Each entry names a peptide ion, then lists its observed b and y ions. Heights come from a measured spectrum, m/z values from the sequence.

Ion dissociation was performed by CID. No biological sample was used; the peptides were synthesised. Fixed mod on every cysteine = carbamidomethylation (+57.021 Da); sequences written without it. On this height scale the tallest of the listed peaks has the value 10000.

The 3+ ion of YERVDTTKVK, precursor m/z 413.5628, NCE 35
147.1128 <1147> y1,
187.6417 <164> y3^2,
225.1108 <164> b3^2,
238.1656 <492> y4^2,
246.1812 <656> y2,
274.6450 <328> b4^2,
288.6894 <4753> y5^2,
293.1132 <1311> b2,
332.1585 <2788> b5^2,
346.2029 <656> y6^2,
374.2762 <1803> y3,
382.6823 <656> b6^2,
395.7371 <3442> y7^2,
449.2143 <492> b3,
473.7876 <6392> y8^2,
475.3239 <2788> y4,
497.2536 <656> b8^2,
538.3090 <10000> y9^2,
546.7878 <1803> b9^2,
548.2827 <656> b4,
576.3715 <2622> y5,
663.3097 <4263> b5,
691.3985 <492> y6,
764.3574 <492> b6,
865.4050 <656> b7,
993.5000 <164> b8

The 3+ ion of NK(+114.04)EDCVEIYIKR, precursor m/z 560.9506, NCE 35
175.1190 <300> y1,
243.6190 <400> b3^2,
290.1843 <600> y4^2,
303.2139 <500> y2,
346.7263 <2200> y5^2,
357.1881 <2400> b2,
411.2476 <700> y6^2,
416.2980 <1500> y3,
430.6820 <400> b6^2,
460.7818 <400> y7^2,
486.2307 <800> b3,
495.2033 <600> b7^2,
540.7972 <1801> y8^2,
551.7453 <1100> b8^2,
579.3613 <2800> y4,
598.3106 <2700> y9^2,
601.2576 <400> b4,
633.2770 <300> b9^2,
662.8319 <10000> y10^2,
689.8190 <200> b10^2,
692.4454 <1801> y5,
761.2883 <500> b5,
783.9009 <2500> y11^2,
821.4880 <1600> y6,
860.3567 <800> b6,
920.5564 <200> y7,
989.3993 <700> b7,
1102.4834 <200> b8

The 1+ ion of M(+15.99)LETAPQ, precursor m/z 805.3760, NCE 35
244.1292 <700> y2,
261.1267 <200> b2,
315.1663 <300> y3,
390.1693 <900> b3,
416.2140 <700> y4,
491.2170 <300> b4,
545.2566 <200> y5,
562.2542 <10000> b5,
659.3069 <200> b6

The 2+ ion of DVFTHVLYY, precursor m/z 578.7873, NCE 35
182.0812 <2900> y1,
215.1026 <400> b2,
300.6425 <100> b5^2,
345.1445 <6802> y2,
362.1711 <200> b3,
398.2054 <700> y6^2,
458.2286 <400> y3,
463.2187 <300> b4,
471.7396 <600> y7^2,
488.2504 <4399> b8^2,
521.2739 <200> y8^2,
557.2970 <1700> y4,
600.2776 <300> b5,
694.3559 <100> y5,
699.3461 <700> b6,
795.4036 <400> y6,
812.4301 <8799> b7,
942.4720 <1500> y7,
975.4935 <10000> b8

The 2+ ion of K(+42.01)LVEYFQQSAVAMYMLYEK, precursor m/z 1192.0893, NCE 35
383.2653 <900> b3,
439.2187 <1200> y3,
512.3079 <600> b4,
552.3028 <900> y4,
583.2980 <200> b9^2,
618.8166 <300> b10^2,
675.3712 <1100> b5,
683.3433 <1801> y5,
703.8694 <500> b12^2,
769.3896 <300> b13^2,
781.3731 <200> y13^2,
822.4396 <1200> b6,
846.4066 <4600> y6,
850.9213 <400> b14^2,
854.9073 <200> y14^2,
916.4415 <300> b15^2,
936.4390 <100> y15^2,
950.4982 <1700> b7,
972.9835 <100> b16^2,
977.4471 <3301> y7,
1000.9603 <500> y16^2,
1048.4843 <10000> y8,
1050.4945 <1400> y17^2,
1054.5153 <600> b17^2,
1078.5568 <4099> b8,
1107.0365 <200> y18^2,
1119.0365 <300> b18^2,
1147.5526 <5000> y9,
1165.5887 <1400> b9,
1218.5897 <3501> y10,
1236.6259 <1300> b10,
1305.6217 <6802> y11,
1335.6943 <4299> b11,
1406.7314 <1500> b12,
1433.6803 <3000> y12,
1537.7720 <1500> b13,
1561.7389 <3601> y13,
1700.8352 <600> b14,
1708.8074 <2900> y14,
1831.8757 <400> b15,
1871.8706 <1801> y15,
1944.9598 <700> b16

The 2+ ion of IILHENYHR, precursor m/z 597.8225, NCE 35
175.1190 <400> y1,
227.1754 <700> b2,
239.1628 <200> b4^2,
295.1457 <100> y4^2,
312.1779 <400> y2,
340.2595 <200> b3,
428.1964 <5400> y6^2,
475.2412 <800> y3,
477.3184 <700> b4,
484.7385 <10000> y7^2,
510.7667 <100> b8^2,
541.2805 <1899> y8^2,
589.2841 <4700> y4,
606.3610 <500> b5,
718.3267 <4199> y5,
720.4039 <500> b6,
855.3856 <3799> y6,
883.4672 <500> b7,
968.4697 <2900> y7,
1020.5261 <1100> b8

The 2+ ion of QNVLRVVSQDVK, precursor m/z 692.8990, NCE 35
246.1812 <3484> y2,
342.1772 <303> b3,
361.2082 <454> y3,
489.2667 <303> y4,
570.3120 <1212> b10^2,
576.2988 <1818> y5,
611.3624 <606> b5,
619.8462 <606> b11^2,
628.8697 <303> y11^2,
675.3672 <3333> y6,
710.4308 <454> b6,
774.4356 <454> y7,
809.4992 <2576> b7,
896.5312 <454> b8,
930.5367 <152> y8,
1024.5898 <909> b9,
1043.6207 <606> y9,
1139.6167 <10000> b10,
1142.6892 <303> y10,
1238.6852 <2576> b11,
1256.7321 <152> y11

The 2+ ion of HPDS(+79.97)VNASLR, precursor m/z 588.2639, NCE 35
175.1190 <200> y1,
235.1190 <10000> b2,
288.2030 <700> y2,
350.1459 <500> b3,
375.2350 <800> y3,
401.1500 <200> b7^2,
446.2722 <700> y4,
471.2080 <2800> y8^2,
517.1442 <300> b4,
519.7344 <8198> y9^2,
560.3151 <1300> y5,
659.3835 <1700> y6,
730.2556 <200> b6,
801.2927 <300> b7,
826.3818 <4099> y7,
941.4088 <8501> y8,
1001.4088 <200> b9,
1038.4615 <1000> y9

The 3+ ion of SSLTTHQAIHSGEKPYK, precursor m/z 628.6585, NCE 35
288.1554 <417> b3,
310.1761 <417> y2,
389.2031 <417> b4,
404.7136 <208> y7^2,
407.2289 <833> y3,
413.7063 <417> b8^2,
470.2484 <1042> b9^2,
473.2431 <2291> y8^2,
490.2508 <208> b5,
529.7851 <1459> y9^2,
535.3239 <2500> y4,
538.7778 <3750> b10^2,
565.3036 <2084> y10^2,
582.2938 <1875> b11^2,
610.8046 <10000> b12^2,
664.3665 <833> y5,
675.3259 <1042> b13^2,
697.8624 <3542> y12^2,
721.3879 <2291> y6,
739.3734 <2084> b14^2,
748.3862 <3958> y13^2,
755.3682 <208> b7,
798.9101 <8335> y14^2,
808.4199 <2500> y7,
826.4053 <625> b8,
855.4521 <2500> y15^2,
869.4314 <3750> b16^2,
939.4894 <1459> b9,
945.4789 <625> y8

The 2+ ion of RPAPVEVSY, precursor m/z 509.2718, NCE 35
182.0812 <2500> y1,
254.1611 <700> b2,
269.1132 <6401> y2,
325.1983 <600> b3,
368.1816 <800> y3,
375.2189 <2500> b7^2,
418.7349 <6602> b8^2,
497.2242 <300> y4,
521.3195 <700> b5,
650.3621 <2800> b6,
693.3454 <400> y6,
749.4304 <10000> b7,
764.3825 <600> y7,
836.4625 <4299> b8

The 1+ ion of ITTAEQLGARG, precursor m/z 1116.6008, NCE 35
360.1990 <300> y4,
387.2238 <100> b4,
473.2831 <800> y5,
516.2664 <300> b5,
601.3416 <10000> y6,
644.3250 <1200> b6,
730.3842 <500> y7,
757.4091 <1100> b7,
801.4213 <1600> y8,
814.4305 <400> b8,
885.4677 <1000> b9,
902.4690 <1500> y9,
1003.5167 <600> y10,
1041.5687 <6602> b10

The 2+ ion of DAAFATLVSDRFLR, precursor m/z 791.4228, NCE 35
258.1085 <400> b3,
405.1768 <400> b4,
435.2714 <700> y3,
476.2140 <400> b5,
503.2956 <400> y8^2,
553.8195 <500> y9^2,
574.2908 <800> b11^2,
577.2617 <600> b6,
589.3380 <600> y10^2,
591.3726 <6602> y4,
647.8250 <300> b12^2,
662.8723 <900> y11^2,
690.3457 <900> b7,
698.3908 <900> y12^2,
704.3670 <100> b13^2,
706.3995 <600> y5,
733.9094 <10000> y13^2,
876.4462 <1200> b9,
892.4999 <600> y7,
991.4731 <200> b10,
1005.5840 <300> y8,
1106.6317 <300> y9,
1177.6688 <200> y10,
1407.7267 <1300> b13

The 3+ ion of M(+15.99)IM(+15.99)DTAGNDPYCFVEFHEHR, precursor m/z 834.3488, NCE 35
261.1267 <600> b2,
312.1779 <400> y2,
408.1621 <1000> b3,
427.6988 <700> y6^2,
441.2205 <300> y3,
477.2330 <200> y7^2,
523.1891 <1100> b4,
550.7672 <300> y8^2,
578.2794 <500> y4,
624.2368 <1700> b5,
630.7826 <1300> y9^2,
695.2739 <1700> b6,
712.3142 <1100> y10^2,
725.3478 <600> y5,
752.2953 <1200> b7,
760.8406 <7100> y11^2,
818.3541 <1801> y12^2,
854.3904 <1600> y6,
866.3383 <600> b8,
875.3755 <1801> y13^2,
903.8863 <10000> y14^2,
939.4048 <8301> y15^2,
953.4588 <400> y7,
981.3652 <1300> b9,
989.9286 <3101> y16^2,
1030.9130 <400> b17^2,
1047.4421 <5898> y17^2,
1078.4180 <700> b10,
1095.4343 <500> b18^2,
1100.5272 <200> y8,
1120.9598 <8599> y18^2,
1163.9637 <300> b19^2,
1177.5018 <500> y19^2,
1241.4813 <300> b11,
1260.5579 <200> y9,
1423.6212 <100> y10,
1520.6740 <400> y11